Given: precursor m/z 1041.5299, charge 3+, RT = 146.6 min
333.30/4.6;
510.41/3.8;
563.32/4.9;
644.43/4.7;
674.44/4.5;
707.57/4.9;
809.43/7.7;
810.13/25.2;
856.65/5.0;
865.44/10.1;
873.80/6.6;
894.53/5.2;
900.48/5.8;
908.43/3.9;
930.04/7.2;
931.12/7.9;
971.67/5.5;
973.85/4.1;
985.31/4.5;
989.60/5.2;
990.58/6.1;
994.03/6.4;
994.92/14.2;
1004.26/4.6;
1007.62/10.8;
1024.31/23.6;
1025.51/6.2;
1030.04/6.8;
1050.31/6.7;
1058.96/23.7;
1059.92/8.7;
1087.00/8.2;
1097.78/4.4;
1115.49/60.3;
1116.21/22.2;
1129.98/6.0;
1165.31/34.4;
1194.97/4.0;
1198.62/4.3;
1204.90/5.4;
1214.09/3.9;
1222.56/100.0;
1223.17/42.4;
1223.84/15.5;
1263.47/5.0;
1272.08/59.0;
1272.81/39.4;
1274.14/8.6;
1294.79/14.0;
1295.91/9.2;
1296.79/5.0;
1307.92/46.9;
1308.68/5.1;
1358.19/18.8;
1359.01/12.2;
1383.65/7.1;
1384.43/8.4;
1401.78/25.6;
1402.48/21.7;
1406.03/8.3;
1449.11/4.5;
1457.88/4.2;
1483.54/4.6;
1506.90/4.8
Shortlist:
- TGYSTAVDVLEQLQGEHPIIDYILEYR	0.99
Mods: none | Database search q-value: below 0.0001 | Neutral mass: 3121.568 Da
Fragment assignments: 1222.56 [y20++]; 1115.49 [y18++]; 1272.08 [b23++ or y21++]; 1058.96 [y17++]; 1358.19 [y23++]; 1294.79 [y10+]; 1007.62 [b10+]; 1295.91 [y10+ isotope]; 1384.43 [b25-H2O++]; 930.04 [y15++]; 994.03 [y16++]; 971.67 [y7+]; 894.53 [b9+]; 856.65 [y6+]; 510.41 [b5+]

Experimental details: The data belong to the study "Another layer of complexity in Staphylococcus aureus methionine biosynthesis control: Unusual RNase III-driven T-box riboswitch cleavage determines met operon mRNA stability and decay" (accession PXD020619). The sample was taken from Staphylococcus aureus subsp. aureus str. Newman. The proteins were cleaved with trypsin. Fragmentation was carried out by CID. Expect fragment mass errors of up to 0.5 m/z.